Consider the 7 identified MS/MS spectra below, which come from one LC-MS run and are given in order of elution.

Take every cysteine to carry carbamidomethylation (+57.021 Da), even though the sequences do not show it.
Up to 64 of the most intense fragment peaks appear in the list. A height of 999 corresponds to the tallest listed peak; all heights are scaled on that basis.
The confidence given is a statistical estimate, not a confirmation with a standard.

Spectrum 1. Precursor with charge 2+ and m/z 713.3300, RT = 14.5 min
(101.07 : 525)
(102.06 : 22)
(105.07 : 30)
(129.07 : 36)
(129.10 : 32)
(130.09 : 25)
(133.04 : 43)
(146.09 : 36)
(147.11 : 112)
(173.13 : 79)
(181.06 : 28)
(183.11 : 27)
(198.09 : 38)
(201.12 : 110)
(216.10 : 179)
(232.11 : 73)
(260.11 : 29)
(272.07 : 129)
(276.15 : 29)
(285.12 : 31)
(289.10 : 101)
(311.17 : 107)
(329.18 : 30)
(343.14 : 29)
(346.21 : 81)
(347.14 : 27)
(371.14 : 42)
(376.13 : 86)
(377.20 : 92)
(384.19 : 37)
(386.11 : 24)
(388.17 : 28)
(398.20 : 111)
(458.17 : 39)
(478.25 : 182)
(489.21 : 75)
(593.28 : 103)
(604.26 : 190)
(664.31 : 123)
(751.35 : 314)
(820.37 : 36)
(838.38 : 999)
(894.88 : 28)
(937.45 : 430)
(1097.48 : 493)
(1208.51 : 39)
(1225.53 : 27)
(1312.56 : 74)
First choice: LSQCVSSADTTEK
Confidence: 0.99
Not ruled out: none in contention
Chemical formula: C56H96N16O25S
Calculated monoisotopic mass: 1424.6453 Da
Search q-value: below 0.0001
Peak labels: 147.11 [y1], 276.15 [y2], 377.20 [y3], 478.25 [y4], 593.28 [y5], 664.31 [y6], 751.35 [y7], 838.38 [y8], 937.45 [y9], 1097.48 [y10], 1225.53 [y11], 1312.56 [y12], 201.12 [b2], 329.18 [b3], 489.21 [b4], 129.10 [y1-H2O], 130.09 [y1-NH3], 820.37 [y8-H2O], 1208.51 [y11-NH3], 604.26 [y11-H2O++], 183.11 [b2-H2O], 311.17 [b3-H2O], 173.13 [a2], 198.09 [internal SQ-H2O], 216.10 [internal SQ], 232.11 [internal CV-CO], 260.11 [internal CV], 289.10 [internal QC], 347.14 [internal CVS], 376.13 [internal SQC], 101.07 [imm Q], 102.06 [imm E], 133.04 [imm C(cam)]

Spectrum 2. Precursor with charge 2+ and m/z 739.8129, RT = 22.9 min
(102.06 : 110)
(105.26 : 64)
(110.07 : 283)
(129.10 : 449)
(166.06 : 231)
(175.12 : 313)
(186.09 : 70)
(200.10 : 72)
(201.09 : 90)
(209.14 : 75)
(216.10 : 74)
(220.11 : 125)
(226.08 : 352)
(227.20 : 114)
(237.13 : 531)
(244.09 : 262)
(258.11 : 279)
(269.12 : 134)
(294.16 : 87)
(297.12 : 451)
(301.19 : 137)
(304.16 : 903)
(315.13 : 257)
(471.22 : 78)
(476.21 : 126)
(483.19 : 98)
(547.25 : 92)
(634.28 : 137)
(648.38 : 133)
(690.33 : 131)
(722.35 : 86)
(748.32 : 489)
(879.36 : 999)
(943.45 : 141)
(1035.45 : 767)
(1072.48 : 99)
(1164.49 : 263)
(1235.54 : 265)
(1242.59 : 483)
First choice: ENAEGVMNSAGDER
Confidence: 0.99
Not ruled out: none in contention
Chemical formula: C56H91N19O26S
Calculated monoisotopic mass: 1477.6103 Da
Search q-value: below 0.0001
Peak labels: 175.12 [y1], 304.16 [y2], 476.21 [y4], 547.25 [y5], 634.28 [y6], 748.32 [y7], 879.36 [y8], 1035.45 [y10], 1164.49 [y11], 1235.54 [y12], 244.09 [b2], 315.13 [b3], 226.08 [b2-H2O], 297.12 [b3-H2O], 483.19 [b5-H2O], 102.06 [a1], 216.10 [a2], 186.09 [internal NA], 201.09 [internal AE], 258.11 [internal AEG]

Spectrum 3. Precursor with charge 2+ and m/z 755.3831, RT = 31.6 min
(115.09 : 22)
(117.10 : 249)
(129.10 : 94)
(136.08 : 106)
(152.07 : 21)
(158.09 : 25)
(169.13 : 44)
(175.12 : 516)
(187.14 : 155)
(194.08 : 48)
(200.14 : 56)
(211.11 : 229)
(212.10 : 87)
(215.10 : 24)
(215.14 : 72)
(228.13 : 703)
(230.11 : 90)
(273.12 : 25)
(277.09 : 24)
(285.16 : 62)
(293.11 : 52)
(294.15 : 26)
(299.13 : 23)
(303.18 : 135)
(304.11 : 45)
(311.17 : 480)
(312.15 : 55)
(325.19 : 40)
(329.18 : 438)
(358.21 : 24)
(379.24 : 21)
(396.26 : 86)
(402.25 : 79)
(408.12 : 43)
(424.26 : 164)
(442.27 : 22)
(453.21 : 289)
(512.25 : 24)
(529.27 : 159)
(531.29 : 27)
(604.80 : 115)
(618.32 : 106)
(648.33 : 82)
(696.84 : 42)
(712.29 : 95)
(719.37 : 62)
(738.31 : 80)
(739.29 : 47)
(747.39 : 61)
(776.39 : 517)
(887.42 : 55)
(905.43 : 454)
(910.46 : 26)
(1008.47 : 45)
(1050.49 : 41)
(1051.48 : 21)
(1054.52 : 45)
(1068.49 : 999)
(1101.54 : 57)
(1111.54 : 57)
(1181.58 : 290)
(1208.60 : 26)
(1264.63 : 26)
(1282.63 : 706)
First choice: VQTIYEGTSEVQR
Confidence: 0.99
Not ruled out: none in contention
Chemical formula: C64H104N18O24
Calculated monoisotopic mass: 1508.7471 Da
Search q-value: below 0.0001
Peak labels: 175.12 [y1], 303.18 [y2], 402.25 [y3], 531.29 [y4], 618.32 [y5], 719.37 [y6], 776.39 [y7], 905.43 [y8], 1068.49 [y9], 1181.58 [y10], 1282.63 [y11], 228.13 [b2], 329.18 [b3], 442.27 [b4], 158.09 [y1-NH3], 887.42 [y8-H2O], 696.84 [y12-H2O++], 211.11 [b2-NH3], 311.17 [b3-H2O], 312.15 [b3-NH3], 424.26 [b4-H2O], 200.14 [a2], 187.14 [internal TI-CO], 212.10 [internal QT-H2O], 215.14 [internal TI], 230.11 [internal QT], 293.11 [internal YE], 136.08 [imm Y]
Further peaks fit a co-eluting peptide: VDSPGGSYVASDTVR/2 at m/z 755.36, with 215.10 [b2], 648.33 [y6], 747.39 [y7], 910.46 [y8], 1054.52 [y10], 1111.54 [y11], 1208.60 [y12]

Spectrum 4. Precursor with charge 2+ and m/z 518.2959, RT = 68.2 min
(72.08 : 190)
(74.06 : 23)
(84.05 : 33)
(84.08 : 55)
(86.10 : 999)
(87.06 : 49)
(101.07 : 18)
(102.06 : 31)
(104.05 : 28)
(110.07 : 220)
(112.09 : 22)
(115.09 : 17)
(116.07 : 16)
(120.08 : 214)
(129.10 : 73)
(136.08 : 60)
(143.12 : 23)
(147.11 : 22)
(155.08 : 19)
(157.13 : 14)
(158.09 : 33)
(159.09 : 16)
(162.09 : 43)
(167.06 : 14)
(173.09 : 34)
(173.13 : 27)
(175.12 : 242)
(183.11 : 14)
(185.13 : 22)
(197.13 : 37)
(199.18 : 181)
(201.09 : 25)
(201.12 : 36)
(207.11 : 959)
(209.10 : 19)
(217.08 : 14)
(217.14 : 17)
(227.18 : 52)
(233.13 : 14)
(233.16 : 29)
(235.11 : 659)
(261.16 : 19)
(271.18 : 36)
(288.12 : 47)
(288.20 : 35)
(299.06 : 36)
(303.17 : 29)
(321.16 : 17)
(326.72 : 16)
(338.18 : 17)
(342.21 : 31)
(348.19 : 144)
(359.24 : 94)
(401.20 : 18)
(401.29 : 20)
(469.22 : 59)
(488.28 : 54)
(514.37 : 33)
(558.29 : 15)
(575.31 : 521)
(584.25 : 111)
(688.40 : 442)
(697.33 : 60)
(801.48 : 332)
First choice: SFLISEALR
Confidence: 0.99
Not ruled out: none in contention
Chemical formula: C47H78N12O14
Calculated monoisotopic mass: 1034.5760 Da
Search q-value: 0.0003
Peak labels: 175.12 [y1], 288.20 [y2], 359.24 [y3], 488.28 [y4], 575.31 [y5], 688.40 [y6], 801.48 [y7], 235.11 [b2], 348.19 [b3], 158.09 [y1-NH3], 271.18 [y2-NH3], 342.21 [y3-NH3], 558.29 [y5-NH3], 207.11 [a2], 157.13 [internal AL-CO], 173.09 [internal EA-CO], 173.13 [internal IS-CO], 183.11 [internal IS-H2O], 185.13 [internal AL], 199.18 [internal LI-CO], 201.09 [internal EA], 201.12 [internal IS], 217.08 [internal SE], 227.18 [internal LI], 233.16 [internal FL-CO], 261.16 [internal FL], 288.12 [internal SEA], 401.20 [internal ISEA], 84.05 [imm E-H2O], 86.10 [imm L/I], 102.06 [imm E], 112.09 [imm R-NH3], 120.08 [imm F]

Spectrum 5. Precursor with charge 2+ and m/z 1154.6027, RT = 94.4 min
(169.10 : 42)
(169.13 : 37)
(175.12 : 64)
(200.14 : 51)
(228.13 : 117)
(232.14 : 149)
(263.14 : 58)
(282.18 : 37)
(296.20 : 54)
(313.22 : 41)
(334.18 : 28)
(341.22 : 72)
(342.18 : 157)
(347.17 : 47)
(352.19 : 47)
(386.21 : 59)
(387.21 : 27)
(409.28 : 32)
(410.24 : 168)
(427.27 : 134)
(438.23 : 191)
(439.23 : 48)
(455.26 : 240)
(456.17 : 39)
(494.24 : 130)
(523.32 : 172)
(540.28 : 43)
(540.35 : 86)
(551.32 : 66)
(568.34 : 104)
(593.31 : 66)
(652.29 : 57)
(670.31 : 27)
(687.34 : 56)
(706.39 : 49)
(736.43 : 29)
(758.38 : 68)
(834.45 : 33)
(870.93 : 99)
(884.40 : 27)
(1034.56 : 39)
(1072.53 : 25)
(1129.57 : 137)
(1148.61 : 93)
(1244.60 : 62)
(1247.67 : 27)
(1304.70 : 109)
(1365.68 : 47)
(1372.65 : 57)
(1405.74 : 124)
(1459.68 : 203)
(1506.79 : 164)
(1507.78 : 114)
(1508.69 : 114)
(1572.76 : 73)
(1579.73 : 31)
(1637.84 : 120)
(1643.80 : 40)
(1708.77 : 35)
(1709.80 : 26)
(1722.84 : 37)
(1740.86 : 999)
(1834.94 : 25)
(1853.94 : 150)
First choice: GGINILPALSQDGSQVAFTTYR
Confidence: 0.99
Not ruled out: none in contention
Chemical formula: C102H162N28O33
Calculated monoisotopic mass: 2307.1859 Da
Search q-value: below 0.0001
Peak labels: 175.12 [y1], 439.23 [y3], 540.28 [y4], 687.34 [y5], 758.38 [y6], 1129.57 [y10], 1244.60 [y11], 1372.65 [y12], 1459.68 [y13], 1572.76 [y14], 1643.80 [y15], 1740.86 [y16], 870.93 [y16++], 1853.94 [y17], 228.13 [b3], 342.18 [b4], 455.26 [b5], 568.34 [b6], 736.43 [b8], 1722.84 [y16-H2O], 438.23 [b5-NH3], 551.32 [b6-NH3], 200.14 [a3], 427.27 [a5], 540.35 [a6], 169.10 [internal PA], 282.18 [internal LPA], 341.22 [internal INI]

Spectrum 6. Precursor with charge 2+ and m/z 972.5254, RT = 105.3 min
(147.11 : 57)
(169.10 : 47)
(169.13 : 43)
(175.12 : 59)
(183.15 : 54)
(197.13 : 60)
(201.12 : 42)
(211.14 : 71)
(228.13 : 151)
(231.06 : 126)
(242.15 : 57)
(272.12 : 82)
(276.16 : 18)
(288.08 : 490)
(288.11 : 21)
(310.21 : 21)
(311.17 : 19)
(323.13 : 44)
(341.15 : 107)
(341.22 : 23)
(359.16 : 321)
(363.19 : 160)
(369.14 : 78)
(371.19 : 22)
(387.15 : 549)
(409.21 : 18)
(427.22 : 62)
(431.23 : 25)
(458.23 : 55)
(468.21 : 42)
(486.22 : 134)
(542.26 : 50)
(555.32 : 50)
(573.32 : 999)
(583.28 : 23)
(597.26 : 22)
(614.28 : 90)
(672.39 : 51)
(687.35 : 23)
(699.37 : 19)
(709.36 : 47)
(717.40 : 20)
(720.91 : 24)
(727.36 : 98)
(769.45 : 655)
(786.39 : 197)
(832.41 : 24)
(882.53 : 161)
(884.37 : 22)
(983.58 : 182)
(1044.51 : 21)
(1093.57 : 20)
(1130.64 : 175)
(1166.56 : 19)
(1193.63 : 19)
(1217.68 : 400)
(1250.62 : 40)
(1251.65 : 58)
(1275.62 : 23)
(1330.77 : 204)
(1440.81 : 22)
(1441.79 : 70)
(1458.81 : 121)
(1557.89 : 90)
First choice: DDGVVQLSFTLPVPLSEK
Confidence: 0.90
Not ruled out: none in contention
Chemical formula: C88H142N20O29
Calculated monoisotopic mass: 1943.0252 Da
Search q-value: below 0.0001
Peak labels: 147.11 [y1], 363.19 [y3], 573.32 [y5], 672.39 [y6], 769.45 [y7], 882.53 [y8], 983.58 [y9], 1130.64 [y10], 1217.68 [y11], 1330.77 [y12], 1458.81 [y13], 1557.89 [y14], 231.06 [b2], 288.08 [b3], 387.15 [b4], 486.22 [b5], 614.28 [b6], 727.36 [b7], 555.32 [y5-H2O], 1440.81 [y13-H2O], 1441.79 [y13-NH3], 720.91 [y13-H2O++], 369.14 [b4-H2O], 468.21 [b5-H2O], 709.36 [b7-H2O], 1044.51 [b10-H2O], 359.16 [a4], 458.23 [a5], 699.37 [a7], 169.13 [internal PV-CO], 183.15 [internal LP-CO], 197.13 [internal PV], 201.12 [internal LS], 211.14 [internal LP], 228.13 [internal VQ], 242.15 [internal QL], 272.12 [internal DGV], 310.21 [internal LPV], 341.22 [internal VQL], 371.19 [internal DGVV], 427.22 [internal PLSE]

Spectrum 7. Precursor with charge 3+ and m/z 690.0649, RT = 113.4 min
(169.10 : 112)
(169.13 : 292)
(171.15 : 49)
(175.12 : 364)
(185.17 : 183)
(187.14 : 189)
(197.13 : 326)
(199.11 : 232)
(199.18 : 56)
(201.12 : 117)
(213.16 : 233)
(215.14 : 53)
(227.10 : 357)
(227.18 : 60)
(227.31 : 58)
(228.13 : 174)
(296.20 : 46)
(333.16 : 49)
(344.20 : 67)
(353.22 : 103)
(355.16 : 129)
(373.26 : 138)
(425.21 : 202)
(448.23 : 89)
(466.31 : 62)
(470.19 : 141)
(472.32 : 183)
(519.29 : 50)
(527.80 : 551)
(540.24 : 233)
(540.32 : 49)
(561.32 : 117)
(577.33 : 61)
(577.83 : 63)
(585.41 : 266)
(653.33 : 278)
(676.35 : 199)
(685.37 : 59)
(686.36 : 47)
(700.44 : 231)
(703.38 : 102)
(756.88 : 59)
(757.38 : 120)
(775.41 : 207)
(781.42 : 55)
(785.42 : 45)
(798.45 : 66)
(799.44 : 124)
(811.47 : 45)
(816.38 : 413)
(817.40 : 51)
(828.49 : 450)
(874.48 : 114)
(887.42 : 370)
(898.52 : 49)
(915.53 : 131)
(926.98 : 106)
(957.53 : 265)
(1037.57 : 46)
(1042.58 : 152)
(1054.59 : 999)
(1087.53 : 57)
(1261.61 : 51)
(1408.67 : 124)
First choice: GSFGQLLLVVPEQDLVVVR
Confidence: 0.99
Not ruled out: none in contention
Chemical formula: C95H158N24O27
Calculated monoisotopic mass: 2067.1728 Da
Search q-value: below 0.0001
Peak labels: 175.12 [y1], 373.26 [y3], 472.32 [y4], 585.41 [y5], 700.44 [y6], 828.49 [y7], 957.53 [y8], 1054.59 [y9], 527.80 [y9++], 577.33 [y10++], 703.38 [b7], 915.53 [b9], 811.47 [y7-NH3], 685.37 [b7-H2O], 798.45 [b8-H2O], 799.44 [b8-NH3], 169.13 [internal VP-CO], 185.17 [internal LV-CO], 197.13 [internal VP], 199.11 [internal PE-CO], 199.18 [internal LL-CO], 213.16 [internal LV], 227.10 [internal PE], 227.18 [internal LL], 296.20 [internal VVP], 333.16 [internal FGQ], 355.16 [internal PEQ], 470.19 [internal PEQD]
Further peaks fit a co-eluting peptide: VGIPVPVFSSSLAYLDSYR/3 at m/z 690.70, with 425.21 [y3], 466.31 [b5], 540.24 [y4], 653.33 [y5], 887.42 [y7], 1261.61 [y11], 1408.67 [y12]

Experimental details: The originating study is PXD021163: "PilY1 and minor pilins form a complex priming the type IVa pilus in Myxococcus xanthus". Origin (species): Myxococcus xanthus DK 1622. Experimental condition: strain: DK1622 derivative. The proteins underwent trypsin digestion. What were the spectra measured on? Q Exactive.